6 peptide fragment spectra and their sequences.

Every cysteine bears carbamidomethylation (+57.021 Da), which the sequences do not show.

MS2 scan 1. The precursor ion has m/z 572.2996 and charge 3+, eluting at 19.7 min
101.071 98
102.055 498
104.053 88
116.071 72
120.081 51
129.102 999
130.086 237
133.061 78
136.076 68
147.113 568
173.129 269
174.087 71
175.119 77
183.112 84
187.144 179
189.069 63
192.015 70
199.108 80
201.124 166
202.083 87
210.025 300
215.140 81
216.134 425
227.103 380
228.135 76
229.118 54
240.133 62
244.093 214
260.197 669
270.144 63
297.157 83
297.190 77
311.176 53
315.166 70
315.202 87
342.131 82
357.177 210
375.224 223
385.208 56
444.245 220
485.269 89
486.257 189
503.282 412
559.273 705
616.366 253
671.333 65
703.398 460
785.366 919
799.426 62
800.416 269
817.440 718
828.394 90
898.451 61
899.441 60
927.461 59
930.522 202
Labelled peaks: 147.11 y1; 260.20 y2; 375.22 y3; 503.28 y4; 616.37 y5; 703.40 y6; 817.44 y7; 930.52 y8; 216.13 b2; 315.20 b3; 444.25 b4; 559.27 b5; 785.37 b7; 898.45 b8; 129.10 y1-18; 130.09 y1-17; 485.27 y4-18; 486.26 y4-17; 799.43 y7-18; 800.42 y7-17; 199.11 b2-17; 297.19 b3-18; 173.13 internal-SI-28; 174.09 internal-NS-28; 183.11 internal-SI-18; 201.12 internal-SI; 202.08 internal-NS; 227.10 internal-PE; 228.14 internal-IN; 229.12 internal-VE; 244.09 internal-QD; 297.16 internal-INS-18; 315.17 internal-INS; 342.13 internal-EDP; 357.18 internal-EIN; 101.07 imm(Q); 102.06 imm(E)
Suggested sequence: SKVEDPEINSIQDIK 0.99
PTMs: none
Intensity explained: 86%
Neutral mass: 1713.877 Da

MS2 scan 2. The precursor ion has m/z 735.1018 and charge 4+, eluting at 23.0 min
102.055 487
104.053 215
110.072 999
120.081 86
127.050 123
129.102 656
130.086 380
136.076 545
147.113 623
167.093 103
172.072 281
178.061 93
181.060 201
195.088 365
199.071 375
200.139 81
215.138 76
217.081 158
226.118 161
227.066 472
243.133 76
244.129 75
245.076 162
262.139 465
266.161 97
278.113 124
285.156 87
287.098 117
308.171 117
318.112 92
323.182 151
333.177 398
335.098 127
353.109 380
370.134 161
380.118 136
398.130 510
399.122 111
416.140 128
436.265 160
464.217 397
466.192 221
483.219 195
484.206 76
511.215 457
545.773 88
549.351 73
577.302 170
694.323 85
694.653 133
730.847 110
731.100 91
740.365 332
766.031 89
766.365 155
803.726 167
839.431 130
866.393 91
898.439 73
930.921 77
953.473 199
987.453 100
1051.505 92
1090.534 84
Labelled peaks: 147.11 y1; 262.14 y2; 333.18 y3; 167.09 y3^2; 464.22 y4; 577.30 y5; 740.37 y6; 839.43 y7; 953.47 y8; 1090.53 y9; 545.77 y9^2; 866.39 y14^2; 930.92 y15^2; 987.45 y16^2; 1051.51 y17^2; 766.03 y19^3; 803.73 y20^3; 898.44 y23^3; 245.08 b2; 416.14 b4; 129.10 y1-18; 130.09 y1-17; 244.13 y2-18; 227.07 b2-18; 398.13 b4-18; 511.22 b5-18; 102.06 a1; 217.08 a2; 730.85 precursor-17^4; 172.07 internal-GN; 195.09 internal-GH; 215.14 internal-LE-28; 243.13 internal-LE; 266.16 internal-HK; 278.11 internal-YN; 285.16 internal-GNI; 287.10 internal-DGN; 308.17 internal-LGH; 318.11 internal-MAD; 323.18 internal-GHK; 436.27 internal-LGHK; 104.05 imm(M); 110.07 imm(H); 136.08 imm(Y); 731.10 precursor-17^4 isotope; 766.37 y19^3 isotope
Suggested sequence: EDGNILGHKLEYNYNSHNVYIMADK 0.99
PTMs: none
Intensity explained: 80%
Neutral mass: 2936.378 Da

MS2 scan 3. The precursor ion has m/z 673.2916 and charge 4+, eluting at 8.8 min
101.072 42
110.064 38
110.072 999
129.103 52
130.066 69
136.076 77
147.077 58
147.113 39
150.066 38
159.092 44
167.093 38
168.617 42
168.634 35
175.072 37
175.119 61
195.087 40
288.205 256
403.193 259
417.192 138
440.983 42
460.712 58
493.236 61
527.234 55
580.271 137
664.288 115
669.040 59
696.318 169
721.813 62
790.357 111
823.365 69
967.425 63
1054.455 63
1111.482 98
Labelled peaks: 175.12 y1; 493.24 y5; 580.27 y6; 823.37 y8; 967.43 y10; 1054.46 y11; 1111.48 y12; 696.32 b8; 417.19 b9^2; 460.71 b10^2; 721.81 b15^2; 527.23 b16^3; 167.09 b3-18^2; 669.04 precursor-17^4; 147.08 internal-SS-28; 175.07 internal-SS; 195.09 internal-HG; 101.07 imm(Q); 110.07 imm(H); 136.08 imm(Y); 159.09 imm(W)
Suggested sequence: GRHGSGSGHSSSYGQHGSGSGWSSSSGR 0.90
PTMs: none
Intensity explained: 69%
Neutral mass: 2689.137 Da

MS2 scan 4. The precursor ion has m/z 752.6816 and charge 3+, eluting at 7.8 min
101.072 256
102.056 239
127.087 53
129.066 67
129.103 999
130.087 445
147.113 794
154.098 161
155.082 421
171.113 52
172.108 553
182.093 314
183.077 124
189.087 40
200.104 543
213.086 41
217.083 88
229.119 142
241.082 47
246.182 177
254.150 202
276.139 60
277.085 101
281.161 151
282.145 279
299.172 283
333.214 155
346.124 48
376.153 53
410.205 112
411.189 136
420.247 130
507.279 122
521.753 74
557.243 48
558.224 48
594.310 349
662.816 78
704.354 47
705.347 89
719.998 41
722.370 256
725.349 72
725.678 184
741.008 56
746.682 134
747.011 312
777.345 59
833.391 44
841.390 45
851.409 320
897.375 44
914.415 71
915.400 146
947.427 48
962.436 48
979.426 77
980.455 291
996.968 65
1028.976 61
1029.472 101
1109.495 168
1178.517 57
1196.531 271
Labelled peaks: 147.11 y1; 246.18 y2; 333.21 y3; 420.25 y4; 507.28 y5; 594.31 y6; 722.37 y7; 851.41 y8; 980.46 y9; 1109.50 y10; 1196.53 y11; 662.82 y12^2; 777.35 y14^2; 1028.98 y18^2; 200.10 b2; 299.17 b3; 129.10 y1-18; 130.09 y1-17; 704.35 y7-18; 705.35 y7-17; 962.44 y9-18; 1178.52 y11-18; 996.97 y18-64^2; 182.09 b2-18; 183.08 b2-17; 281.16 b3-18; 282.15 b3-17; 410.21 b4-18; 411.19 b4-17; 557.24 b5-18; 558.22 b5-17; 521.75 b9-18^2; 101.07 a1; 172.11 a2; 746.68 precursor-18^3; 747.01 precursor-17^3; 171.11 internal-AV; 189.09 internal-SE-28; 217.08 internal-SE; 229.12 internal-VE; 276.14 internal-M[Oxidation]K; 277.09 internal-EM[Oxidation]; 346.12 internal-SEE; 376.15 internal-VEM[Oxidation]; 102.06 imm(E); 1029.47 y18^2 isotope
Suggested sequence: QAVEM[Oxidation]KNDKSEEEQSSSSVK 0.99
PTMs: oxidation on M5
Intensity explained: 84%
Neutral mass: 2255.023 Da

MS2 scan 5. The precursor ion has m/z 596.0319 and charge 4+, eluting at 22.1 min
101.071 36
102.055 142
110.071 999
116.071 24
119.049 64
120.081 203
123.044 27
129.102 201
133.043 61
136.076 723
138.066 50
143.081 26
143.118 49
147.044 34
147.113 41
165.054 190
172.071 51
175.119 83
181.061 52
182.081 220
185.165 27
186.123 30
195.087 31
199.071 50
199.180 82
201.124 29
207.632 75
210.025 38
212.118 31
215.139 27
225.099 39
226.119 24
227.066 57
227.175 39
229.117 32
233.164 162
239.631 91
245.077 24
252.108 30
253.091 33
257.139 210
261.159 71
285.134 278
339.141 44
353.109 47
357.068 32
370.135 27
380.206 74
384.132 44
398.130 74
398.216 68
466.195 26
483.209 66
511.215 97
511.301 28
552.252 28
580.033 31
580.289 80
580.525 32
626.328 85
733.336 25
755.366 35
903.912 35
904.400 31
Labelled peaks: 175.12 y1; 239.63 y3^2; 285.13 b2; 398.22 b3; 511.30 b4; 626.33 b5; 755.37 b6; 207.63 y3-64^2; 380.21 b3-18; 257.14 a2; 580.03 precursor-64^4; 101.07 imm(Q); 102.06 imm(E); 110.07 imm(H); 120.08 imm(F); 133.04 imm(C(cam)); 580.29 precursor-64^4 isotope
Suggested sequence: HFILDECDKM[Oxidation]LEQLDM[Oxidation]RR 0.90
PTMs: oxidation on M10 and oxidation on M16
Intensity explained: 45%
Neutral mass: 2380.098 Da

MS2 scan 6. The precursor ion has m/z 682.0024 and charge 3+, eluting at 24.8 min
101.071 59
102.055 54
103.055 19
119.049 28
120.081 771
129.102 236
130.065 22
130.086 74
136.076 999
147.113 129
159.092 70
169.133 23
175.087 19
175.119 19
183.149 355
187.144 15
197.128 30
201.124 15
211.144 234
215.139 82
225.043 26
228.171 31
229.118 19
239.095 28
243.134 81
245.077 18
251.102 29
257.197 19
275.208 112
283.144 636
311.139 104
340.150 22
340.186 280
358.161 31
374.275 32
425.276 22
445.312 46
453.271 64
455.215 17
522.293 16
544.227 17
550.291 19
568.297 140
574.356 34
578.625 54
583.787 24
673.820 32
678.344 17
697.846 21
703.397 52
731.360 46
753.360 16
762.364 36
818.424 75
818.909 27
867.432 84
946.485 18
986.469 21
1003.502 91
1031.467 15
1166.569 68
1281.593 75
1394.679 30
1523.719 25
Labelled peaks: 147.11 y1; 275.21 y2; 374.28 y3; 445.31 y4; 574.36 y5; 703.40 y6; 818.42 y7; 946.49 y8; 1003.50 y9; 1166.57 y10; 583.79 y10^2; 1281.59 y11; 1394.68 y12; 697.85 y12^2; 1523.72 y13; 762.36 y13^2; 818.91 y14^2; 867.43 y15^2; 578.63 y15^3; 311.14 b2; 129.10 y1-18; 130.09 y1-17; 257.20 y2-18; 986.47 y9-17; 753.36 y13-18^2; 283.14 a2; 183.15 internal-PL-28; 201.12 internal-ID-28; 211.14 internal-PL; 215.14 internal-LE-28; 228.17 internal-VK; 229.12 internal-ID; 243.13 internal-LE; 245.08 internal-DE; 340.15 internal-EID-18; 340.19 internal-PLE; 358.16 internal-EID; 453.27 internal-PLEI; 568.30 internal-PLEID; 731.36 internal-PLEIDY; 101.07 imm(Q); 102.06 imm(E); 120.08 imm(F); 136.08 imm(Y)
Suggested sequence: FYPLEIDYGQDEEAVKK 0.99
PTMs: none
Intensity explained: 92%
Neutral mass: 2042.985 Da

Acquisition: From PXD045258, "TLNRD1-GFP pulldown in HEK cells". The origin of the sample is Homo sapiens. The proteins were cleaved with trypsin. Data were collected with HCD fragmentation on Orbitrap Fusion Lumos.